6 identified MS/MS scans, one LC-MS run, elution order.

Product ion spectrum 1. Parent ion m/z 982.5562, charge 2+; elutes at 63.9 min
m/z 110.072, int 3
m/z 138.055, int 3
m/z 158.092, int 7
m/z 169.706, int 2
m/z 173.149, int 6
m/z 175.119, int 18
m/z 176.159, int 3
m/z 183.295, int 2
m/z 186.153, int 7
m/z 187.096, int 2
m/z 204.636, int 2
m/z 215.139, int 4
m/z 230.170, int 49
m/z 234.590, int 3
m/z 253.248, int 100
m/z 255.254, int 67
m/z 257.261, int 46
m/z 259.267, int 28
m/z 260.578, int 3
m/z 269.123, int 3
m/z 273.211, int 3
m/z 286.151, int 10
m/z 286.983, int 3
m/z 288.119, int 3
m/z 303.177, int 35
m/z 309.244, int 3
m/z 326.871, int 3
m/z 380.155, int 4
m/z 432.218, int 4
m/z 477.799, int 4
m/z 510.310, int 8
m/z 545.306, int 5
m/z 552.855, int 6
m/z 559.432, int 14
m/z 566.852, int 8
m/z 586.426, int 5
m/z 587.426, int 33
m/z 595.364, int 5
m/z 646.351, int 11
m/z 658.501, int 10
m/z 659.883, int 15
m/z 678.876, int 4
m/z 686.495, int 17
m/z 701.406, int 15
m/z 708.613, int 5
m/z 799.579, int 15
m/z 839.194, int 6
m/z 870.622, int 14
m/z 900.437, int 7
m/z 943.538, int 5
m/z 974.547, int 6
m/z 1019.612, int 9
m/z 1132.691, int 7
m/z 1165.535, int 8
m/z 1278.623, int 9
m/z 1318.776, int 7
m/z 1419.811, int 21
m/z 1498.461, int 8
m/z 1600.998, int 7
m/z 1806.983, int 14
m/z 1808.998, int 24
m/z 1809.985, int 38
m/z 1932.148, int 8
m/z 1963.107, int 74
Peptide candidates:
#1 [+229.1629]-K[+229.1629]VIAC[+45.9877]IGETLEQR (high, 90%)
Explained peaks:
m/z 110.072, int 3, id ?
m/z 138.055, int 3, id ?
m/z 158.092, int 7, id y1-17
m/z 169.706, int 2, id ?
m/z 173.149, int 6, id ?
m/z 175.119, int 18, id y1
m/z 176.159, int 3, id ?
m/z 183.295, int 2, id ?
m/z 186.153, int 7, id ?
m/z 187.096, int 2, id ?
m/z 204.636, int 2, id ?
m/z 215.139, int 4, id ?
m/z 230.170, int 49, id intact tag
m/z 234.590, int 3, id ?
m/z 253.248, int 100, id ?
m/z 255.254, int 67, id ?
m/z 257.261, int 46, id ?
m/z 259.267, int 28, id ?
m/z 260.578, int 3, id ?
m/z 269.123, int 3, id ?
m/z 273.211, int 3, id ?
m/z 286.151, int 10, id y2-17
m/z 286.983, int 3, id ?
m/z 288.119, int 3, id int(GET)
m/z 303.177, int 35, id y2
m/z 309.244, int 3, id ?
m/z 326.871, int 3, id ?
m/z 380.155, int 4, id ?
m/z 432.218, int 4, id y3
m/z 477.799, int 4, id ?
m/z 510.310, int 8, id ?
m/z 545.306, int 5, id y4
m/z 552.855, int 6, id ?
m/z 559.432, int 14, id a1
m/z 566.852, int 8, id b6^2
m/z 586.426, int 5, id ?
m/z 587.426, int 33, id b1
m/z 595.364, int 5, id b7^2
m/z 646.351, int 11, id y5
m/z 658.501, int 10, id a2
m/z 659.883, int 15, id b8^2
m/z 678.876, int 4, id ?
m/z 686.495, int 17, id b2
m/z 701.406, int 15, id b9-18^2
m/z 708.613, int 5, id ?
m/z 799.579, int 15, id b3
m/z 839.194, int 6, id ?
m/z 870.622, int 14, id b4
m/z 900.437, int 7, id ?
m/z 943.538, int 5, id ?
m/z 974.547, int 6, id ?
m/z 1019.612, int 9, id b5
m/z 1132.691, int 7, id b6
m/z 1165.535, int 8, id y10
m/z 1278.623, int 9, id y11
m/z 1318.776, int 7, id ?
m/z 1419.811, int 21, id b9
m/z 1498.461, int 8, id ?
m/z 1600.998, int 7, id ?
m/z 1806.983, int 14, id ?
m/z 1808.998, int 24, id ?
m/z 1809.985, int 38, id ?
m/z 1932.148, int 8, id ?
m/z 1963.107, int 74, id ?

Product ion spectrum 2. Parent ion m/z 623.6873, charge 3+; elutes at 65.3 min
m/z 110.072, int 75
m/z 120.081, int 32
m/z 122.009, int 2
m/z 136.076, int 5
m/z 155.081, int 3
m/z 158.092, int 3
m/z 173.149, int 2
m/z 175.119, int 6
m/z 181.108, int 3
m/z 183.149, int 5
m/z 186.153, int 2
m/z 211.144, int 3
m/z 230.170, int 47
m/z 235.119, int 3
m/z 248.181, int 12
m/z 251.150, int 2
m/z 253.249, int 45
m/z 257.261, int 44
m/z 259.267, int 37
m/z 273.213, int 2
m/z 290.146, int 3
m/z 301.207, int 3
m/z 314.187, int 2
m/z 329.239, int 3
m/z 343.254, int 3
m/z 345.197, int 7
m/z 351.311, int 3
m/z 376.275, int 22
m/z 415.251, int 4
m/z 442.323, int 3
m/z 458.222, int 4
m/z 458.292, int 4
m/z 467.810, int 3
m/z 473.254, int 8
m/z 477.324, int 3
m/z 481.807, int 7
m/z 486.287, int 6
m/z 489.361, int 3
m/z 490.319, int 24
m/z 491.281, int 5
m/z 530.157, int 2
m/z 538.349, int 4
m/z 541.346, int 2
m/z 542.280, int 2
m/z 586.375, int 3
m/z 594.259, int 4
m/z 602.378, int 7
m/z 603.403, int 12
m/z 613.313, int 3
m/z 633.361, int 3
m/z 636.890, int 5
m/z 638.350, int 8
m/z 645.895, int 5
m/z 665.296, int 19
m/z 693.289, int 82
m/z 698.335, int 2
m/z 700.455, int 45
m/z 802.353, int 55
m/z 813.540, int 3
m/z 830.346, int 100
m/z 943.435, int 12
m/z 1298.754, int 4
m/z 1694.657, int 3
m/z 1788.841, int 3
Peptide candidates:
#1 [+229.1629]-DQC[+45.9877]AHLLIPLNK[+229.1629] (high, 90%)
Explained peaks:
m/z 110.072, int 75, id imm(H)
m/z 120.081, int 32, id ?
m/z 122.009, int 2, id ?
m/z 136.076, int 5, id ?
m/z 155.081, int 3, id ?
m/z 158.092, int 3, id ?
m/z 173.149, int 2, id ?
m/z 175.119, int 6, id ?
m/z 181.108, int 3, id ?
m/z 183.149, int 5, id int(IP-28)
m/z 186.153, int 2, id ?
m/z 211.144, int 3, id int(IP)
m/z 230.170, int 47, id intact tag
m/z 235.119, int 3, id ?
m/z 248.181, int 12, id ?
m/z 251.150, int 2, id int(HL)
m/z 253.249, int 45, id ?
m/z 257.261, int 44, id ?
m/z 259.267, int 37, id ?
m/z 273.213, int 2, id ?
m/z 290.146, int 3, id ?
m/z 301.207, int 3, id ?
m/z 314.187, int 2, id ?
m/z 329.239, int 3, id ?
m/z 343.254, int 3, id ?
m/z 345.197, int 7, id b1
m/z 351.311, int 3, id ?
m/z 376.275, int 22, id y1
m/z 415.251, int 4, id ?
m/z 442.323, int 3, id ?
m/z 458.222, int 4, id ?
m/z 458.292, int 4, id ?
m/z 467.810, int 3, id ?
m/z 473.254, int 8, id b2
m/z 477.324, int 3, id ?
m/z 481.807, int 7, id ?
m/z 486.287, int 6, id ?
m/z 489.361, int 3, id ?
m/z 490.319, int 24, id y2
m/z 491.281, int 5, id ?
m/z 530.157, int 2, id ?
m/z 538.349, int 4, id ?
m/z 541.346, int 2, id ?
m/z 542.280, int 2, id ?
m/z 586.375, int 3, id y3-17
m/z 594.259, int 4, id a3
m/z 602.378, int 7, id ?
m/z 603.403, int 12, id y3
m/z 613.313, int 3, id ?
m/z 633.361, int 3, id ?
m/z 636.890, int 5, id ?
m/z 638.350, int 8, id ?
m/z 645.895, int 5, id ?
m/z 665.296, int 19, id a4
m/z 693.289, int 82, id b4
m/z 698.335, int 2, id ?
m/z 700.455, int 45, id y4
m/z 802.353, int 55, id a5
m/z 813.540, int 3, id y5
m/z 830.346, int 100, id b5
m/z 943.435, int 12, id b6
m/z 1298.754, int 4, id ?
m/z 1694.657, int 3, id ?
m/z 1788.841, int 3, id ?

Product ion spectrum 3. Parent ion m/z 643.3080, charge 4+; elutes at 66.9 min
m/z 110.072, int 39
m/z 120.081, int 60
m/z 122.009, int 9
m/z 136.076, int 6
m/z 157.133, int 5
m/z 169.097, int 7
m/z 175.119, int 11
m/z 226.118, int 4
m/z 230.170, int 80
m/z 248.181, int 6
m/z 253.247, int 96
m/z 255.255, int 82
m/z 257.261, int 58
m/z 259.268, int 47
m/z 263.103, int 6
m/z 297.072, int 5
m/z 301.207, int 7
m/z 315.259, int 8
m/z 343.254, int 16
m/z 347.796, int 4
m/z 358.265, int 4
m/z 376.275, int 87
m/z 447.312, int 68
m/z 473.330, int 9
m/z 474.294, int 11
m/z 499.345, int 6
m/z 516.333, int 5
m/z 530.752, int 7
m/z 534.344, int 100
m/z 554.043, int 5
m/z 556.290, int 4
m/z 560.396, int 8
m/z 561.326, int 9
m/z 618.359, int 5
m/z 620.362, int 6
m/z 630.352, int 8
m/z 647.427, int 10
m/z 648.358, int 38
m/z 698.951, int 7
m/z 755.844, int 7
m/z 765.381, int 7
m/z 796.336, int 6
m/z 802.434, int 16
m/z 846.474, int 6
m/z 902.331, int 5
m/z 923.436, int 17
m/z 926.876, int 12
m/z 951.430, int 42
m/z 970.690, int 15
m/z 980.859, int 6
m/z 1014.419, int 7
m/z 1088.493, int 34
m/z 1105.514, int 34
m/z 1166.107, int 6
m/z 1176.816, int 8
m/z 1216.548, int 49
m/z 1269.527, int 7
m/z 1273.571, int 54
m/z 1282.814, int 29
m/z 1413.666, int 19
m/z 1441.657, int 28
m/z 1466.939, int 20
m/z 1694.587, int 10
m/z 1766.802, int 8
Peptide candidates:
#1 [+229.1629]-IMSSPGC[+45.9877]HQGPAC[+45.9877]FDALSAK[+229.1629] (high, 90%)
Explained peaks:
m/z 110.072, int 39, id imm(H)
m/z 120.081, int 60, id imm(F)
m/z 122.009, int 9, id ?
m/z 136.076, int 6, id ?
m/z 157.133, int 5, id ?
m/z 169.097, int 7, id int(PA)
m/z 175.119, int 11, id ?
m/z 226.118, int 4, id int(GPA)
m/z 230.170, int 80, id intact tag
m/z 248.181, int 6, id ?
m/z 253.247, int 96, id ?
m/z 255.255, int 82, id ?
m/z 257.261, int 58, id ?
m/z 259.268, int 47, id ?
m/z 263.103, int 6, id int(FD)
m/z 297.072, int 5, id int(C[+45.9877]F)
m/z 301.207, int 7, id ?
m/z 315.259, int 8, id a1
m/z 343.254, int 16, id b1
m/z 347.796, int 4, id ?
m/z 358.265, int 4, id y1-18
m/z 376.275, int 87, id y1
m/z 447.312, int 68, id y2
m/z 473.330, int 9, id ?
m/z 474.294, int 11, id b2
m/z 499.345, int 6, id ?
m/z 516.333, int 5, id y3-18
m/z 530.752, int 7, id ?
m/z 534.344, int 100, id y3
m/z 554.043, int 5, id ?
m/z 556.290, int 4, id ?
m/z 560.396, int 8, id ?
m/z 561.326, int 9, id b3
m/z 618.359, int 5, id ?
m/z 620.362, int 6, id a4
m/z 630.352, int 8, id b4-18
m/z 647.427, int 10, id y4
m/z 648.358, int 38, id b4
m/z 698.951, int 7, id ?
m/z 755.844, int 7, id ?
m/z 765.381, int 7, id ?
m/z 796.336, int 6, id ?
m/z 802.434, int 16, id b6
m/z 846.474, int 6, id ?
m/z 902.331, int 5, id ?
m/z 923.436, int 17, id a7
m/z 926.876, int 12, id b15^2
m/z 951.430, int 42, id b7
m/z 970.690, int 15, id ?
m/z 980.859, int 6, id ?
m/z 1014.419, int 7, id ?
m/z 1088.493, int 34, id b8
m/z 1105.514, int 34, id ?
m/z 1166.107, int 6, id ?
m/z 1176.816, int 8, id ?
m/z 1216.548, int 49, id b9
m/z 1269.527, int 7, id ?
m/z 1273.571, int 54, id b10
m/z 1282.814, int 29, id ?
m/z 1413.666, int 19, id a12
m/z 1441.657, int 28, id b12
m/z 1466.939, int 20, id ?
m/z 1694.587, int 10, id ?
m/z 1766.802, int 8, id ?

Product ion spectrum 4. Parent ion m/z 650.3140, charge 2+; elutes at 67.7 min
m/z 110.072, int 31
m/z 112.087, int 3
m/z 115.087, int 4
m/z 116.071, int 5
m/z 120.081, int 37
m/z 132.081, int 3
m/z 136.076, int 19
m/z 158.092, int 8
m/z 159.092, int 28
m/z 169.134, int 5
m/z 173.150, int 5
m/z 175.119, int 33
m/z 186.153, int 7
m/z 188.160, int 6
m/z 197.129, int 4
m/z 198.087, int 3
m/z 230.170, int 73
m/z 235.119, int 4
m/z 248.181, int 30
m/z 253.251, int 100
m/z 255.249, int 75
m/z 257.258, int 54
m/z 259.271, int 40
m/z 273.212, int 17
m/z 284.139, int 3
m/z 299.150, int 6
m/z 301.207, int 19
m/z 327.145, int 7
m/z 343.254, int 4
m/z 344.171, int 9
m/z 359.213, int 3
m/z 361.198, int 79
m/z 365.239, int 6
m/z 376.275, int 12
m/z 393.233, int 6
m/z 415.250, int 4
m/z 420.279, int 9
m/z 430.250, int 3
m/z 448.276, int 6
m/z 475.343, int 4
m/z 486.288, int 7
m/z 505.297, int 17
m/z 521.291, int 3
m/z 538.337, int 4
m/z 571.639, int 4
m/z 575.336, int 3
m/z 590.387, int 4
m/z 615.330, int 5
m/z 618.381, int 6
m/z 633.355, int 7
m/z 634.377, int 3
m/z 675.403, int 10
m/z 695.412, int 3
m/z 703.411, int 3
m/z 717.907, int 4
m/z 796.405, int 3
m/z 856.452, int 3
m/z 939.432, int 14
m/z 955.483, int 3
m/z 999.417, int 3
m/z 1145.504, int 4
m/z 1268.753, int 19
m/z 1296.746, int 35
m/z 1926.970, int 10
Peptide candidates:
#1 [+229.1629]-AFGLGC[+45.9877]DWR (high, 90%)
Explained peaks:
m/z 110.072, int 31, id ?
m/z 112.087, int 3, id imm(R-17)
m/z 115.087, int 4, id ?
m/z 116.071, int 5, id ?
m/z 120.081, int 37, id imm(F)
m/z 132.081, int 3, id ?
m/z 136.076, int 19, id ?
m/z 158.092, int 8, id y1-17
m/z 159.092, int 28, id imm(W)
m/z 169.134, int 5, id ?
m/z 173.150, int 5, id ?
m/z 175.119, int 33, id y1
m/z 186.153, int 7, id ?
m/z 188.160, int 6, id ?
m/z 197.129, int 4, id ?
m/z 198.087, int 3, id ?
m/z 230.170, int 73, id intact tag
m/z 235.119, int 4, id ?
m/z 248.181, int 30, id ?
m/z 253.251, int 100, id ?
m/z 255.249, int 75, id ?
m/z 257.258, int 54, id ?
m/z 259.271, int 40, id ?
m/z 273.212, int 17, id a1
m/z 284.139, int 3, id ?
m/z 299.150, int 6, id ?
m/z 301.207, int 19, id b1
m/z 327.145, int 7, id ?
m/z 343.254, int 4, id ?
m/z 344.171, int 9, id y2-17
m/z 359.213, int 3, id ?
m/z 361.198, int 79, id y2
m/z 365.239, int 6, id ?
m/z 376.275, int 12, id ?
m/z 393.233, int 6, id ?
m/z 415.250, int 4, id ?
m/z 420.279, int 9, id a2
m/z 430.250, int 3, id ?
m/z 448.276, int 6, id b2
m/z 475.343, int 4, id ?
m/z 486.288, int 7, id ?
m/z 505.297, int 17, id b3
m/z 521.291, int 3, id ?
m/z 538.337, int 4, id ?
m/z 571.639, int 4, id ?
m/z 575.336, int 3, id ?
m/z 590.387, int 4, id a4
m/z 615.330, int 5, id ?
m/z 618.381, int 6, id b4
m/z 633.355, int 7, id ?
m/z 634.377, int 3, id ?
m/z 675.403, int 10, id b5
m/z 695.412, int 3, id ?
m/z 703.411, int 3, id ?
m/z 717.907, int 4, id ?
m/z 796.405, int 3, id ?
m/z 856.452, int 3, id ?
m/z 939.432, int 14, id b7
m/z 955.483, int 3, id ?
m/z 999.417, int 3, id y8
m/z 1145.504, int 4, id ?
m/z 1268.753, int 19, id ?
m/z 1296.746, int 35, id ?
m/z 1926.970, int 10, id ?

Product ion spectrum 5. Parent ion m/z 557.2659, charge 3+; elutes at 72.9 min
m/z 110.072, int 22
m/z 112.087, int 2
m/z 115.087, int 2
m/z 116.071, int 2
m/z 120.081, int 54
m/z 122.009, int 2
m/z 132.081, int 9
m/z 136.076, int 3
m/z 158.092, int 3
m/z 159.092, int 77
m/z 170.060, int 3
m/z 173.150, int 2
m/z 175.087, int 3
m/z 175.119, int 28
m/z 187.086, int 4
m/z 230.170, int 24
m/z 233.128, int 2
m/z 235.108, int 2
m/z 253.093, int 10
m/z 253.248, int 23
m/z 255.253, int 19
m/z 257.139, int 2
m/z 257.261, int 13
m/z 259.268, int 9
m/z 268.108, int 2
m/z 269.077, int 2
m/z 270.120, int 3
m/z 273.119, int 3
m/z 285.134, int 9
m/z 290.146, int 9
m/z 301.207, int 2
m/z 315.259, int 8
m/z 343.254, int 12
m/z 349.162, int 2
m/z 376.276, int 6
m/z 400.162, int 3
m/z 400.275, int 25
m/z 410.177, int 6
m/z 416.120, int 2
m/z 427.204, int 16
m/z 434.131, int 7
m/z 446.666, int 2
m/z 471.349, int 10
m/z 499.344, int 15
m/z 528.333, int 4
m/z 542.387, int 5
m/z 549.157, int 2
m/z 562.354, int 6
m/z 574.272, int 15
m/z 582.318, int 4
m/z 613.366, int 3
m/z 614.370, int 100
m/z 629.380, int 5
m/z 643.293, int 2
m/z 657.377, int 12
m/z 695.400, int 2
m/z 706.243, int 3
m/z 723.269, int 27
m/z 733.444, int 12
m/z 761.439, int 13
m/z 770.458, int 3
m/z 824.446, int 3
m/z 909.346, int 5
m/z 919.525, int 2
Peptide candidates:
#1 [+229.1629]-LGVDFWC[+45.9877]FHDR (high, 90%)
Explained peaks:
m/z 110.072, int 22, id imm(H)
m/z 112.087, int 2, id imm(R-17)
m/z 115.087, int 2, id ?
m/z 116.071, int 2, id ?
m/z 120.081, int 54, id imm(F)
m/z 122.009, int 2, id ?
m/z 132.081, int 9, id ?
m/z 136.076, int 3, id ?
m/z 158.092, int 3, id y1-17
m/z 159.092, int 77, id imm(W)
m/z 170.060, int 3, id ?
m/z 173.150, int 2, id ?
m/z 175.087, int 3, id ?
m/z 175.119, int 28, id y1
m/z 187.086, int 4, id ?
m/z 230.170, int 24, id intact tag
m/z 233.128, int 2, id ?
m/z 235.108, int 2, id ?
m/z 253.093, int 10, id int(HD)
m/z 253.248, int 23, id ?
m/z 255.253, int 19, id ?
m/z 257.139, int 2, id int(FH-28)
m/z 257.261, int 13, id ?
m/z 259.268, int 9, id ?
m/z 268.108, int 2, id ?
m/z 269.077, int 2, id ?
m/z 270.120, int 3, id ?
m/z 273.119, int 3, id y2-17
m/z 285.134, int 9, id int(FH)
m/z 290.146, int 9, id y2
m/z 301.207, int 2, id ?
m/z 315.259, int 8, id a1
m/z 343.254, int 12, id b1
m/z 349.162, int 2, id ?
m/z 376.276, int 6, id ?
m/z 400.162, int 3, id int(FHD)
m/z 400.275, int 25, id b2
m/z 410.177, int 6, id y3-17
m/z 416.120, int 2, id ?
m/z 427.204, int 16, id y3
m/z 434.131, int 7, id int(C[+45.9877]FH)
m/z 446.666, int 2, id y6-17^2
m/z 471.349, int 10, id a3
m/z 499.344, int 15, id b3
m/z 528.333, int 4, id ?
m/z 542.387, int 5, id ?
m/z 549.157, int 2, id int(C[+45.9877]FHD)
m/z 562.354, int 6, id ?
m/z 574.272, int 15, id y4
m/z 582.318, int 4, id ?
m/z 613.366, int 3, id ?
m/z 614.370, int 100, id b4
m/z 629.380, int 5, id ?
m/z 643.293, int 2, id ?
m/z 657.377, int 12, id ?
m/z 695.400, int 2, id ?
m/z 706.243, int 3, id y5-17
m/z 723.269, int 27, id y5
m/z 733.444, int 12, id a5
m/z 761.439, int 13, id b5
m/z 770.458, int 3, id ?
m/z 824.446, int 3, id ?
m/z 909.346, int 5, id y6
m/z 919.525, int 2, id ?

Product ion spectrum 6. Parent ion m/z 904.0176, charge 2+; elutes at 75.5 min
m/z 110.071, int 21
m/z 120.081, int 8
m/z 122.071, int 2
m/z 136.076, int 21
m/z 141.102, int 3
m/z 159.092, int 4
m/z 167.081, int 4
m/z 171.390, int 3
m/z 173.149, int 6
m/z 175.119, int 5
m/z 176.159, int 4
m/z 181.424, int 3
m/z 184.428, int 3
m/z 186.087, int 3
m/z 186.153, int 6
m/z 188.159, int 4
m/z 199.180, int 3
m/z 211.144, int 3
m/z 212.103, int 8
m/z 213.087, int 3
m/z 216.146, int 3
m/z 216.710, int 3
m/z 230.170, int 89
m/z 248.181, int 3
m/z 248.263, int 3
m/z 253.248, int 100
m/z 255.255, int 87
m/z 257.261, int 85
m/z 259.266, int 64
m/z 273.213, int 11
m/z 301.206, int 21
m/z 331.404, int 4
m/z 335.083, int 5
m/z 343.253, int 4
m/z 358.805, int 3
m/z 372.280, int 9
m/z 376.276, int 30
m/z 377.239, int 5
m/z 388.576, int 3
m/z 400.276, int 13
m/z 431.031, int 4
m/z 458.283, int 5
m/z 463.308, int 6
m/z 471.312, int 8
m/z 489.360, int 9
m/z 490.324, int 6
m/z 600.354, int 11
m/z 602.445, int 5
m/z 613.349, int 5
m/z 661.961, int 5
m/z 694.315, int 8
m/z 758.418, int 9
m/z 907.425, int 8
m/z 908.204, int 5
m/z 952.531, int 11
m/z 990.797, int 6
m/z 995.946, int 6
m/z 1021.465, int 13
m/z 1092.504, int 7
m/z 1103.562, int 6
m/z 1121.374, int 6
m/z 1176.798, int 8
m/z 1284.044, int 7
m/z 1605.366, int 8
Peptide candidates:
#1 [+229.1629]-AVAESAC[+45.9877]NALLLK[+229.1629] (high, 90%)
Explained peaks:
m/z 110.071, int 21, id ?
m/z 120.081, int 8, id ?
m/z 122.071, int 2, id ?
m/z 136.076, int 21, id ?
m/z 141.102, int 3, id ?
m/z 159.092, int 4, id ?
m/z 167.081, int 4, id ?
m/z 171.390, int 3, id ?
m/z 173.149, int 6, id ?
m/z 175.119, int 5, id ?
m/z 176.159, int 4, id ?
m/z 181.424, int 3, id ?
m/z 184.428, int 3, id ?
m/z 186.087, int 3, id ?
m/z 186.153, int 6, id ?
m/z 188.159, int 4, id ?
m/z 199.180, int 3, id ?
m/z 211.144, int 3, id ?
m/z 212.103, int 8, id ?
m/z 213.087, int 3, id ?
m/z 216.146, int 3, id ?
m/z 216.710, int 3, id ?
m/z 230.170, int 89, id intact tag
m/z 248.181, int 3, id ?
m/z 248.263, int 3, id ?
m/z 253.248, int 100, id ?
m/z 255.255, int 87, id ?
m/z 257.261, int 85, id ?
m/z 259.266, int 64, id ?
m/z 273.213, int 11, id a1
m/z 301.206, int 21, id b1
m/z 331.404, int 4, id ?
m/z 335.083, int 5, id ?
m/z 343.253, int 4, id ?
m/z 358.805, int 3, id ?
m/z 372.280, int 9, id a2
m/z 376.276, int 30, id y1
m/z 377.239, int 5, id ?
m/z 388.576, int 3, id ?
m/z 400.276, int 13, id b2
m/z 431.031, int 4, id ?
m/z 458.283, int 5, id ?
m/z 463.308, int 6, id ?
m/z 471.312, int 8, id b3
m/z 489.360, int 9, id y2
m/z 490.324, int 6, id ?
m/z 600.354, int 11, id b4
m/z 602.445, int 5, id y3
m/z 613.349, int 5, id ?
m/z 661.961, int 5, id ?
m/z 694.315, int 8, id ?
m/z 758.418, int 9, id b6
m/z 907.425, int 8, id b7
m/z 908.204, int 5, id ?
m/z 952.531, int 11, id ?
m/z 990.797, int 6, id ?
m/z 995.946, int 6, id ?
m/z 1021.465, int 13, id b8
m/z 1092.504, int 7, id b9
m/z 1103.562, int 6, id ?
m/z 1121.374, int 6, id ?
m/z 1176.798, int 8, id ?
m/z 1284.044, int 7, id ?
m/z 1605.366, int 8, id ?

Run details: Source organism: Lathyrus oleraceus subsp. oleraceus. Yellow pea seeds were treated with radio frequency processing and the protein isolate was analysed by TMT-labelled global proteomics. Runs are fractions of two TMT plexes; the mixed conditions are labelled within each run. Sample conditions: material: seed protein isolate. The digest was prepared with trypsin. The mass spectrometer used for acquisition was Q Exactive.